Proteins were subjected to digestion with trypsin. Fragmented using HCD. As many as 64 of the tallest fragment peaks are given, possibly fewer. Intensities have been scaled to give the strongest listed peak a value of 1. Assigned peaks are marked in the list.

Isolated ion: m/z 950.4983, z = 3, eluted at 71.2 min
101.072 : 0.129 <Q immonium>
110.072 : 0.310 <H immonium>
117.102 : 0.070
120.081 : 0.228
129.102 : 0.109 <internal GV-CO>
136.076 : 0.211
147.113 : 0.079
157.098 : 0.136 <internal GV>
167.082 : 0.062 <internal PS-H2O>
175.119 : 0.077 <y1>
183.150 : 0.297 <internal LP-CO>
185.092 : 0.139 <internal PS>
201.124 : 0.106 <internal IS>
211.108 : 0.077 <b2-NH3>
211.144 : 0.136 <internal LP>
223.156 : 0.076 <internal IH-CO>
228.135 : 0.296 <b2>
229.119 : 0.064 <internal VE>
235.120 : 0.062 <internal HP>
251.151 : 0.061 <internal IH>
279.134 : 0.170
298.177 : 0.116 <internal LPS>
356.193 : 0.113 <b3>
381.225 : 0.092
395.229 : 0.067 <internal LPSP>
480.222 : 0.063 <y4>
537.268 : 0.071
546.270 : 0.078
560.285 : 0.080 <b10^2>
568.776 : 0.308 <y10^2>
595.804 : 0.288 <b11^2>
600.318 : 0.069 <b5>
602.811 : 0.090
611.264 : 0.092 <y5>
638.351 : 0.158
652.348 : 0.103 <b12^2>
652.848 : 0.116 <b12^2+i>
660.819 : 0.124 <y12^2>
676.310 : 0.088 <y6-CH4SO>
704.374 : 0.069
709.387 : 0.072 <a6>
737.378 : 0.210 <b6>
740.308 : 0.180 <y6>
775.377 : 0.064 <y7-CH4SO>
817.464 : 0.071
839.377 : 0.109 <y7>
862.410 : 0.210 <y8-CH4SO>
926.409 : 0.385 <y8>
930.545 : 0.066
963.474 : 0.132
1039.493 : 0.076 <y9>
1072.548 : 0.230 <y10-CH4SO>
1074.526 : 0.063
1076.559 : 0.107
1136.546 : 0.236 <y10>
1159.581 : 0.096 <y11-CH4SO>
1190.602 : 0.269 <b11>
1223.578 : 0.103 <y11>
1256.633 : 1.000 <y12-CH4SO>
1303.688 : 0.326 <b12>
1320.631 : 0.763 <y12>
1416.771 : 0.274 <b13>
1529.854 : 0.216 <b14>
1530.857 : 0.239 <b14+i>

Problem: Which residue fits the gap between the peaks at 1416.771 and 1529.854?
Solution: gap=113.083; residue=leucine or isoleucine (L/I); residue mass=113.084

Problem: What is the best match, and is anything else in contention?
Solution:
  VQQMIHPGVEALLLPSPISVEMSAM[Oxidation]R [0.90]
  VQQMIHPGVEALLLPSPISVEM[Oxidation]SAMR [0.05]
Same sequence; the site is what is uncertain.

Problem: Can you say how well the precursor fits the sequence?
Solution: Taking 950.4956 as the calculated m/z, the error equals +2.9 ppm.

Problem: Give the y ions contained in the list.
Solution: y1, y4, y5, y6, y7, y8, y9, y10, y11 and y12.

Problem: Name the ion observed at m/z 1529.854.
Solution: Assignment for m/z 1529.854: b14, i.e. the first 14 residues (VQQMIHPGVEALLL), charge 1+.

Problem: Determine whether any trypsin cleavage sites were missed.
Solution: None were missed.